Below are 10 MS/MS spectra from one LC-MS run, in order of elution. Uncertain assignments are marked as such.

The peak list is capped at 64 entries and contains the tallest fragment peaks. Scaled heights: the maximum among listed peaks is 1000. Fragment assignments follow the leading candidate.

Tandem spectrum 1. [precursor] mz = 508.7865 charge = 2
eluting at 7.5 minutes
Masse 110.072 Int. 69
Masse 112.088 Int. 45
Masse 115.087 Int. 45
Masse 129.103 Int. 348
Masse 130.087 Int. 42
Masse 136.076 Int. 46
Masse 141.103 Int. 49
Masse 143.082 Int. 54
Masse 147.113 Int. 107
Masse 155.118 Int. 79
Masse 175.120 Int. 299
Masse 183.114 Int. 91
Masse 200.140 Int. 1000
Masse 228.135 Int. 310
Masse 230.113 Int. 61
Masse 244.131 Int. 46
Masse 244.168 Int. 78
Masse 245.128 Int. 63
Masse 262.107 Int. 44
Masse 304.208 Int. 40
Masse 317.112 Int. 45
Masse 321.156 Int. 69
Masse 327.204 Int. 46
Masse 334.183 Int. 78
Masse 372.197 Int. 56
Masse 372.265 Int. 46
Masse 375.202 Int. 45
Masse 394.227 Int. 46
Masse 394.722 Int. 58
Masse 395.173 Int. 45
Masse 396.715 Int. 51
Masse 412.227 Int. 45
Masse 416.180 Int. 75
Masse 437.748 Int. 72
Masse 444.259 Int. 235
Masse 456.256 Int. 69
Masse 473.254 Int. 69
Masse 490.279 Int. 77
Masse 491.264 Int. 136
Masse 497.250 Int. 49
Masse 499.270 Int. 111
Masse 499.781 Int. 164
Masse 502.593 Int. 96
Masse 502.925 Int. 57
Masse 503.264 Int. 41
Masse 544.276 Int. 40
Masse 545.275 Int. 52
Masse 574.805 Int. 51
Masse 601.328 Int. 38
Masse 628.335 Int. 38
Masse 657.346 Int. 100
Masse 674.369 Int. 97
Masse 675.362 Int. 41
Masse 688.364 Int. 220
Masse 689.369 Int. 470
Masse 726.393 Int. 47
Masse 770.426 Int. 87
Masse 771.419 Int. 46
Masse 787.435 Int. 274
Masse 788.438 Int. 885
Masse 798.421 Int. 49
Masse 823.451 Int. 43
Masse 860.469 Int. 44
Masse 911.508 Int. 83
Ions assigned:
175.12,y_1+ +R
674.37,y_7+
394.23,y_8++ +L
437.75,y_9++ +S
143.08,b_2+ +AA
230.11,b_3+ +S
657.35,y_7-NH3+
770.43,y_8-NH3+
115.09,a_2+
499.78,prec-H2O++
112.09,imm. R-NH3
ID: AASLGASAGRR
Confidence: likely, 75%
Other possibilities: none
Likely co-fragmented peptide: NIVSNDKPK, charge 2, m/z 507.79; its peaks: y_1+ 147.11, b_2+ 228.14, y_2+ 244.17, b_3+ 327.20, y_5+ 601.33, y_6+ 688.36, y_7+ 787.44

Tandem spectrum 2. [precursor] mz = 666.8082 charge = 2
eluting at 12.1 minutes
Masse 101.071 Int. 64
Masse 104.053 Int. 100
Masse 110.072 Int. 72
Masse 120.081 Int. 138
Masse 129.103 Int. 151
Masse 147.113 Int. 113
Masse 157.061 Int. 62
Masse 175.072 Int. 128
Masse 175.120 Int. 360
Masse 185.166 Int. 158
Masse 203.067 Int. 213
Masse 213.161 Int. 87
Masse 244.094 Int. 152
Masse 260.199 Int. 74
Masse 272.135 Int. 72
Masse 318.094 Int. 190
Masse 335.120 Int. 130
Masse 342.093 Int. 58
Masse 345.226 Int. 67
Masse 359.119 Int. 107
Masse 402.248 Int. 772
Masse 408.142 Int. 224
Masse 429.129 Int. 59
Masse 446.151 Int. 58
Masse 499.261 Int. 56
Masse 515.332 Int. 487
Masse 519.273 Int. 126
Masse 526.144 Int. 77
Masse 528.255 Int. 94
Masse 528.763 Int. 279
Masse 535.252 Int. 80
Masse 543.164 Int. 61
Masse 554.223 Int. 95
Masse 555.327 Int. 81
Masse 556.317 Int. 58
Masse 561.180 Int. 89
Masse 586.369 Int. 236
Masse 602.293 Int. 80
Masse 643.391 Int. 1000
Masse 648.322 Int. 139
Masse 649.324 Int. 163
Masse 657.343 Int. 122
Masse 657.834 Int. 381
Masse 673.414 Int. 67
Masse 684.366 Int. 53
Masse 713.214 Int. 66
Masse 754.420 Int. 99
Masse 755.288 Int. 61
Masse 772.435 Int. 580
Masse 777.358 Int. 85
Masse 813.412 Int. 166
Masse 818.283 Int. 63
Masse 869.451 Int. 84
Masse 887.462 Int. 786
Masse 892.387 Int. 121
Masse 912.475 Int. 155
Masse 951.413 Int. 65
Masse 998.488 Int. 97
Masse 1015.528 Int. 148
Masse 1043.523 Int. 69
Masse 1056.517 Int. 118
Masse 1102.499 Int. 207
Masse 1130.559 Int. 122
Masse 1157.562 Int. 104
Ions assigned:
175.12,y_1+ +R
345.23,y_2+ +K[+42.0106]
402.25,y_3+ +G
515.33,y_4+ +I
586.37,y_5+ +A
643.39,y_6+ +G
772.44,y_7+ +E
887.46,y_8+ +D
1015.53,y_9+ +Q
203.07,b_2+ +SD
318.09,b_3+ +D
446.15,b_4+ +Q
561.18,b_5+ +D
818.28,b_8+ +EGA
754.42,y_7-H2O+
869.45,y_8-H2O+
998.49,y_9-NH3+
499.26,y_9-H2O++
429.13,b_4-NH3+
175.07,a_2+
244.09,int(DQ)
359.12,int(DDQ)
101.07,imm. Q
ID: SDDQDEGAIGK[+42.0106]R
Confidence: confident, 99%
Other possibilities: none
Likely co-fragmented peptide: LVARDEEVMNR, charge 2, m/z 666.34; its peaks: b_2+ 213.16, y_4+ 519.27, b_5+ 555.33, b_6+ 684.37, y_6+ 777.36, b_7+ 813.41, y_7+ 892.39, b_9+ 1043.52, b_10+ 1157.56

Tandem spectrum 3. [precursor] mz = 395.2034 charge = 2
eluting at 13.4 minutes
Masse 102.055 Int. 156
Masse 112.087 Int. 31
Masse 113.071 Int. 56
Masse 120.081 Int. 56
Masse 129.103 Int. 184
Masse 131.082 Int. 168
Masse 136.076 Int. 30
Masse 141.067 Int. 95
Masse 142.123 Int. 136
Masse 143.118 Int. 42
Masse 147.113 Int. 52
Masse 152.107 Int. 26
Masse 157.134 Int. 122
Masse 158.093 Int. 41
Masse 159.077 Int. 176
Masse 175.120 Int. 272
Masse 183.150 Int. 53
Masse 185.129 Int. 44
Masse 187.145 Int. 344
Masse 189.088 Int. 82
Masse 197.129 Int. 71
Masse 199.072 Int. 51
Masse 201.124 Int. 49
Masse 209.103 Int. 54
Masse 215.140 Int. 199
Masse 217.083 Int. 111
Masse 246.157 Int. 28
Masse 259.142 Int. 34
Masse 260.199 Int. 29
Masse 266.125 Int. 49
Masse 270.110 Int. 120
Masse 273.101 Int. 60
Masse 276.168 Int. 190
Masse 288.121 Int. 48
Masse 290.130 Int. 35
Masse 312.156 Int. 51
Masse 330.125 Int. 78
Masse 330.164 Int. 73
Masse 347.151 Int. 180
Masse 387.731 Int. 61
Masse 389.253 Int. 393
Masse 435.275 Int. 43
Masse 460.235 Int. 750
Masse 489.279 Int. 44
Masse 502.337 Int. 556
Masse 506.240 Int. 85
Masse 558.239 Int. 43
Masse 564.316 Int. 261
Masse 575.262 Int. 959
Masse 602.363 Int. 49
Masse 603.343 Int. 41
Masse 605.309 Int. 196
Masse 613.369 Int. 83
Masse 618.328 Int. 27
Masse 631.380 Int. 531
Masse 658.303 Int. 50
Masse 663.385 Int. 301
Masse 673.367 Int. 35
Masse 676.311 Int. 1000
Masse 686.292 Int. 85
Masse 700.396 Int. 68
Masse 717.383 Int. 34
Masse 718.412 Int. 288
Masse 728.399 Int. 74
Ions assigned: none made
ID: none found

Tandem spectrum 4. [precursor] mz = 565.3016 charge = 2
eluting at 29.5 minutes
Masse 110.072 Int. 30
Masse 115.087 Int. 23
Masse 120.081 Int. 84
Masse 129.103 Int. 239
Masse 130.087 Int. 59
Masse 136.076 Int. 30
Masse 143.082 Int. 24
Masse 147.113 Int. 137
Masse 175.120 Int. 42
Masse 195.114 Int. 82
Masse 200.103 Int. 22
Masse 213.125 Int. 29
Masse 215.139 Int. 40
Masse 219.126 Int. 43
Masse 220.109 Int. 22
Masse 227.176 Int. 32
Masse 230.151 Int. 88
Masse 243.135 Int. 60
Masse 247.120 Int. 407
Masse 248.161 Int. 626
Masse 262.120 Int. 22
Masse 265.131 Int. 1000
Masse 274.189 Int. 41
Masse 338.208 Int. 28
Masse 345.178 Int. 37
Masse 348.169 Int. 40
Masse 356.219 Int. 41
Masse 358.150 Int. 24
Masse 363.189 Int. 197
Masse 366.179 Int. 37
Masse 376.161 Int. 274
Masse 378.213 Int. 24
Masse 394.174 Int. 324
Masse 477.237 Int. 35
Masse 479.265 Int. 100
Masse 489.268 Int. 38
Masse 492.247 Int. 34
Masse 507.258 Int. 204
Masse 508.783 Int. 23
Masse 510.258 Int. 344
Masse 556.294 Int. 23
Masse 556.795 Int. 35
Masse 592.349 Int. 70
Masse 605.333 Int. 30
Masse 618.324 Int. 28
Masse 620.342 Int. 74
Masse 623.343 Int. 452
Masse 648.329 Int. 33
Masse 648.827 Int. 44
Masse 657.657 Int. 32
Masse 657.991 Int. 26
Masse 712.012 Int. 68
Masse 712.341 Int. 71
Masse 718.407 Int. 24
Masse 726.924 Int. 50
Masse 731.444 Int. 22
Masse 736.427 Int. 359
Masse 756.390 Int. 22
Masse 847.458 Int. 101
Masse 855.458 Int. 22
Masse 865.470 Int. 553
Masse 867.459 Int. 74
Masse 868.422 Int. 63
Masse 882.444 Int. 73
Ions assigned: none made
ID: unidentified

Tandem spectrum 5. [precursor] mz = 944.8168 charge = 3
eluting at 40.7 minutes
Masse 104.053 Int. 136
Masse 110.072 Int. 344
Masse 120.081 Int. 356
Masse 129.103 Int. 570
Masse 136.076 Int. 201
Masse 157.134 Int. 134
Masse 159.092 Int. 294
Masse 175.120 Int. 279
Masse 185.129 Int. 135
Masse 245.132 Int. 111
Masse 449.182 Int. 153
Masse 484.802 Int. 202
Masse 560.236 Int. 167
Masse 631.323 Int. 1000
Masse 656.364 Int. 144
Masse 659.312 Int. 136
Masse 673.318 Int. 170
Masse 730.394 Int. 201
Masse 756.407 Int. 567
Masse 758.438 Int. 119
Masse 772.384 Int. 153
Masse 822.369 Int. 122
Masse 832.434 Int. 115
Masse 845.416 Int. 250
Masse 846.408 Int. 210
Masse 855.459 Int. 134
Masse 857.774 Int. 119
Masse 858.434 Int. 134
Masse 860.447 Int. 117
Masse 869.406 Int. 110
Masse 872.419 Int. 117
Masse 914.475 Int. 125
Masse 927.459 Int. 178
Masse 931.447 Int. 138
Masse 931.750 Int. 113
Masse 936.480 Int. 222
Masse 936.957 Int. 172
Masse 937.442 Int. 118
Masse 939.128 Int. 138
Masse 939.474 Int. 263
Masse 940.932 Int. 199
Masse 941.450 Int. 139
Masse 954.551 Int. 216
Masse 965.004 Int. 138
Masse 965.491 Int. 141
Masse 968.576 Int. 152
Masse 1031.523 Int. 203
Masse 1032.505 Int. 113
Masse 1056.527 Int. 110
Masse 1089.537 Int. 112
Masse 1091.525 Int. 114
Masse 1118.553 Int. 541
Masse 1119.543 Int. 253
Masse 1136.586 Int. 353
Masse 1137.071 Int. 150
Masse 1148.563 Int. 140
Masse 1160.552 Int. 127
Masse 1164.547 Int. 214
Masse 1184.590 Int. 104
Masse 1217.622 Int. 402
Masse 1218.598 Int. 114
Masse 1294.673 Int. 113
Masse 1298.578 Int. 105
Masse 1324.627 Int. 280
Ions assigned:
175.12,y_1+ +R
758.44,y_7+
968.58,y_9+ +PI
484.80,y_9++
449.18,b_3+ +FDW
659.31,b_11-NH3++
939.13,prec-NH3+++
120.08,imm. F
159.09,imm. W
ID: FDWLDDLTTVKNDADDPIAKDGLVR
Confidence: unlikely, 35%
Other possibilities: none

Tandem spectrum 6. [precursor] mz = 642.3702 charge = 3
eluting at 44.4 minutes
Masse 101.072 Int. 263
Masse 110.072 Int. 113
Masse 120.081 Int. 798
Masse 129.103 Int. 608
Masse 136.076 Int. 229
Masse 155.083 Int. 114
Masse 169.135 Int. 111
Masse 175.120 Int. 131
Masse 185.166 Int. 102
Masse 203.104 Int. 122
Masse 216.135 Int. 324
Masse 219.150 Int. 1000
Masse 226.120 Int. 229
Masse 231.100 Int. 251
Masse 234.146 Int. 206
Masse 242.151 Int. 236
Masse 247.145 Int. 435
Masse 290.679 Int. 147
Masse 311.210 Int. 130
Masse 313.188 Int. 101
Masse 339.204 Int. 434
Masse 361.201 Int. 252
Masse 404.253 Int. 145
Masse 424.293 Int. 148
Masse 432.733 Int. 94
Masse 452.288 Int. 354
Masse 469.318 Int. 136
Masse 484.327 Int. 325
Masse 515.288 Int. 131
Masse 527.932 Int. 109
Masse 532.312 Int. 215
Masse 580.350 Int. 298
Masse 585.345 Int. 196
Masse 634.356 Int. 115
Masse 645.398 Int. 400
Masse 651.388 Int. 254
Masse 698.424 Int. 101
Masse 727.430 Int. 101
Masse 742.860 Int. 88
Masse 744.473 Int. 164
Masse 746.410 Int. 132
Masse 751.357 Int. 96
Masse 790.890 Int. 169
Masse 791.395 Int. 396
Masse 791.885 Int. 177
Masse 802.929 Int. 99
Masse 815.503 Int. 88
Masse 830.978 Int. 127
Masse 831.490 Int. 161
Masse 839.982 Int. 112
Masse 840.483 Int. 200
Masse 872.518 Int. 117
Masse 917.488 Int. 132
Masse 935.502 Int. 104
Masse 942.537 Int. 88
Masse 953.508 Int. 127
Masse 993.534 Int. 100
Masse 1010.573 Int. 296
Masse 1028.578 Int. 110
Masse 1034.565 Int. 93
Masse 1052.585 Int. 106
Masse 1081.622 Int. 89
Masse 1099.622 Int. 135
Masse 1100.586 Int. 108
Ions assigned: none made
ID: no peptide assigned

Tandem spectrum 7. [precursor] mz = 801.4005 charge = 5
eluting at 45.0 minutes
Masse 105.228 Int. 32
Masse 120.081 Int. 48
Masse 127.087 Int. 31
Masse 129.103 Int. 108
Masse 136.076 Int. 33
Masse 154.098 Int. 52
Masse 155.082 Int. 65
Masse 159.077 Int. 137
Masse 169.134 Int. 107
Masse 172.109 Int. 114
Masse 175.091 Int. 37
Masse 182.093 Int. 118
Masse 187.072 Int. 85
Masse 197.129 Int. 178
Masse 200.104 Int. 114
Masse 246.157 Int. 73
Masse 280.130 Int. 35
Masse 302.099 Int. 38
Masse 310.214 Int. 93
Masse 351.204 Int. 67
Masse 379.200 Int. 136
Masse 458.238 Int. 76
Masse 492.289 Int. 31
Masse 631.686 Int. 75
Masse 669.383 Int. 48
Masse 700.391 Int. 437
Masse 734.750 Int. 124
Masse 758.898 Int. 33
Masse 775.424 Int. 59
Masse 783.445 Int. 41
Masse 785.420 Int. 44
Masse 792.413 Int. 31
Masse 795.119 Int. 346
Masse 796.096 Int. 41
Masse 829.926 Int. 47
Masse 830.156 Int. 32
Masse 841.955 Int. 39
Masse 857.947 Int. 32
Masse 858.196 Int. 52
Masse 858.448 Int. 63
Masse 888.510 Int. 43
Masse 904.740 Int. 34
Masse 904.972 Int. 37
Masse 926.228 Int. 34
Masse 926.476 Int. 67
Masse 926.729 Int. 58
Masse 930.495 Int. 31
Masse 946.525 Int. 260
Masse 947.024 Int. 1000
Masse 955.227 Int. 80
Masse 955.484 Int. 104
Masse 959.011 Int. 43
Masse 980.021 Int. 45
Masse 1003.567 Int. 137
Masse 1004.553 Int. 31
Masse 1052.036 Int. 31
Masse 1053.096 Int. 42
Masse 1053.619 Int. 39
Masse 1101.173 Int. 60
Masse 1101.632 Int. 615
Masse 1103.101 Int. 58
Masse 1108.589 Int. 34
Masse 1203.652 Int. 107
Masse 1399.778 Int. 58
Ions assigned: none made
ID: no confident match

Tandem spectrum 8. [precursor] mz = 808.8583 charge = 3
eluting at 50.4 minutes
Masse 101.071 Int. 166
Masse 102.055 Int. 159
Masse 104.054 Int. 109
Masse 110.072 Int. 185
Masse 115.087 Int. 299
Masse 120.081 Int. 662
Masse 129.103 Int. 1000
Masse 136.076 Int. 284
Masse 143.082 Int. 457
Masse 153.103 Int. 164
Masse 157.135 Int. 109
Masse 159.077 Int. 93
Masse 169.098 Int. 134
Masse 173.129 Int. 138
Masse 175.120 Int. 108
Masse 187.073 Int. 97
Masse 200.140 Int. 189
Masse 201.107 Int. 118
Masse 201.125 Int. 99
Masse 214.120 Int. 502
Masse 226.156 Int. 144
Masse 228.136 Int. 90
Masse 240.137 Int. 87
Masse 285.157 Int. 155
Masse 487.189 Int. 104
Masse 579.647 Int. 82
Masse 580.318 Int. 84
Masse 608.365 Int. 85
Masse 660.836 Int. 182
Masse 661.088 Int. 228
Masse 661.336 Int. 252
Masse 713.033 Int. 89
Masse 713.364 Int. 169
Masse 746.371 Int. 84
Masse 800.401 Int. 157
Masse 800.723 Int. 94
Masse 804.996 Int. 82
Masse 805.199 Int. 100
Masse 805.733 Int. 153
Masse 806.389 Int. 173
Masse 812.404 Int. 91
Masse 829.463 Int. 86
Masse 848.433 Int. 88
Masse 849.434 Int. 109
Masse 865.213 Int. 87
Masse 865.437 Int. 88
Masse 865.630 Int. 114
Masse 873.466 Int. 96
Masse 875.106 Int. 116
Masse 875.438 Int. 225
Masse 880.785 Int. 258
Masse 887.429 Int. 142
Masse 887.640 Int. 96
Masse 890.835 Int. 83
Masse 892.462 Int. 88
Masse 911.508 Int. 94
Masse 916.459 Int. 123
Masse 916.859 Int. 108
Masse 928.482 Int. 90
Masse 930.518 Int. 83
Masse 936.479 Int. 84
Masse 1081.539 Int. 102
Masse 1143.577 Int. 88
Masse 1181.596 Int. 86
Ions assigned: none made
ID: not identified

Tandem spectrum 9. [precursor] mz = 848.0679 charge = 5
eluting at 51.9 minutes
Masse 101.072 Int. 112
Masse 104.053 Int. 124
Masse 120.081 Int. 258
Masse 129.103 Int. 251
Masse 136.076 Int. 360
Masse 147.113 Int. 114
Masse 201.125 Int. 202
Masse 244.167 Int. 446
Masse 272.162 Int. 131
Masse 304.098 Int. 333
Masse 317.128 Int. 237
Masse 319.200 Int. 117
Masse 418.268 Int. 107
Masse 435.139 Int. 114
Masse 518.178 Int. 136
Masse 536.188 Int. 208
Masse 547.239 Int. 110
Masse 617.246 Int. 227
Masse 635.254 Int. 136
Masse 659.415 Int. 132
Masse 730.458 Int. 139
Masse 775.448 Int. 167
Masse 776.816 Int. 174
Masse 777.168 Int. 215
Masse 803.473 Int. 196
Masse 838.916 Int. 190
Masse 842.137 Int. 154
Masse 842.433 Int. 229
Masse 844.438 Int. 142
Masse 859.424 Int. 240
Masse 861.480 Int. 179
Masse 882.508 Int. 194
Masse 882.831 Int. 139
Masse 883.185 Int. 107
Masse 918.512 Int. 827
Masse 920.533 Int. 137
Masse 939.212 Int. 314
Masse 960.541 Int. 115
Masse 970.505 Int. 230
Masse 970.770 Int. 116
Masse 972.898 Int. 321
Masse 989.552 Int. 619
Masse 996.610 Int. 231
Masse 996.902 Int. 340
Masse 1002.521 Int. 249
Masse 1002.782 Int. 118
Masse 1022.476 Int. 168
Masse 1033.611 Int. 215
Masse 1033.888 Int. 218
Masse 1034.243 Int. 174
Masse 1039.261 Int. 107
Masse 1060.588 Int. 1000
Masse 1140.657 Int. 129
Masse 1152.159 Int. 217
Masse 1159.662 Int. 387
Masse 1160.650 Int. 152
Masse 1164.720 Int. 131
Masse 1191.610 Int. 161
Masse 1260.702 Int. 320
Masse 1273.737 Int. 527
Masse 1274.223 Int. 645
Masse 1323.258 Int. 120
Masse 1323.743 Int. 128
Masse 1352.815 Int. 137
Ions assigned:
147.11,y_1+ +K
244.17,y_2+ +P
1273.74,y_23++
1323.26,y_24++ +V
882.51,y_24+++
939.21,y_26+++ +GI
972.90,y_27+++ +T
1039.26,y_29+++ +QA
317.13,b_3+ +MAN
547.24,b_5+ +MV
859.42,b_9+
1022.48,b_10+ +Y
129.10,y_1-H2O+
1159.66,y_21-H2O++
272.16,int(TGI)
101.07,imm. Q
104.05,imm. M
136.08,imm. Y
ID: MANMVALGAYVQATGIVPLEAVKESLKSVISAHYSHLIPK
Confidence: probable, 90%
Other possibilities: none
Likely co-fragmented peptide: DMGMTVAAGMAIQVTAK, charge 2, m/z 847.92; its peaks: b_3+ 304.10, y_3+ 319.20, y_4+ 418.27, b_4+ 435.14, b_5+ 536.19, b_6+ 635.25, y_6+ 659.42, y_9+ 918.51, y_10+ 989.55, y_11+ 1060.59, y_13+ 1260.70

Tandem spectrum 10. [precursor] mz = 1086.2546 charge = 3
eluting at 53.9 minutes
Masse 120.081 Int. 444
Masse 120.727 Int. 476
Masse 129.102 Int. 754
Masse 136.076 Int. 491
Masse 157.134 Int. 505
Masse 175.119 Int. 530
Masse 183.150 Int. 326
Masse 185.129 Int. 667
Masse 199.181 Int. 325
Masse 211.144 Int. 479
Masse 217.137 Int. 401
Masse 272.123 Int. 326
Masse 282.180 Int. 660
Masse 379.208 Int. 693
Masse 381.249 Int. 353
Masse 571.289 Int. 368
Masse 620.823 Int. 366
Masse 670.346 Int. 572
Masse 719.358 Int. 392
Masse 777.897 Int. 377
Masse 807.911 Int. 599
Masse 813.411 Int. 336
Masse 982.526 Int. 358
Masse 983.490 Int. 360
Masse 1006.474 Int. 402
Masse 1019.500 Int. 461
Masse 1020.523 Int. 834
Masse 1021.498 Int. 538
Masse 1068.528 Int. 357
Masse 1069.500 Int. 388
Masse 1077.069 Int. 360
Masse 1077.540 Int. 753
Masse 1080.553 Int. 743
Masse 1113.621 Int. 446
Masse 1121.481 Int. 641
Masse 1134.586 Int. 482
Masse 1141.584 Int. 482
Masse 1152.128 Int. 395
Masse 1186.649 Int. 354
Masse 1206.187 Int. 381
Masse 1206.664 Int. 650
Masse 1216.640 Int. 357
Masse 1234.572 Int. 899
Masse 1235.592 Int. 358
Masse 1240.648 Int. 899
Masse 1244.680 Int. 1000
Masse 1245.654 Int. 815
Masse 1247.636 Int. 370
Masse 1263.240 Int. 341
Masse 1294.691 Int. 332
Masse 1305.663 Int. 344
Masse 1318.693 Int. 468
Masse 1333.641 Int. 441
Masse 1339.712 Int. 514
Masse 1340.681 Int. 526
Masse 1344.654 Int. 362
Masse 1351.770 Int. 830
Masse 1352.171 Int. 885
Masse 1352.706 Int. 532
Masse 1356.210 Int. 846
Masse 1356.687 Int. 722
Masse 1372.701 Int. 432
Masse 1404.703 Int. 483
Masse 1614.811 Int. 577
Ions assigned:
175.12,y_1+ +R
1152.13,y_21++
1244.68,y_23++ +GQ
185.13,b_2+ +IA
670.35,b_7+
1294.69,b_13+
157.13,a_2+
136.08,imm. Y
ID: IAVDGVDVGQLQVVTVSDLEGLEKLGGNLYR
Confidence: possible, 60%
Other possibilities: none

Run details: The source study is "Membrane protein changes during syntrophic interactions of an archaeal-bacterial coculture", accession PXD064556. The study covers Nitratidesulfovibrio vulgaris str. Hildenborough and Methanococcus maripaludis S2. Recorded for this sample: material: whole cells; medium: CCMA medium, anaerobic, 37 °C; time: stationary phase. The proteins had been digested by trypsin. Instrument used: Orbitrap Exploris 480. Fragmentation used: HCD.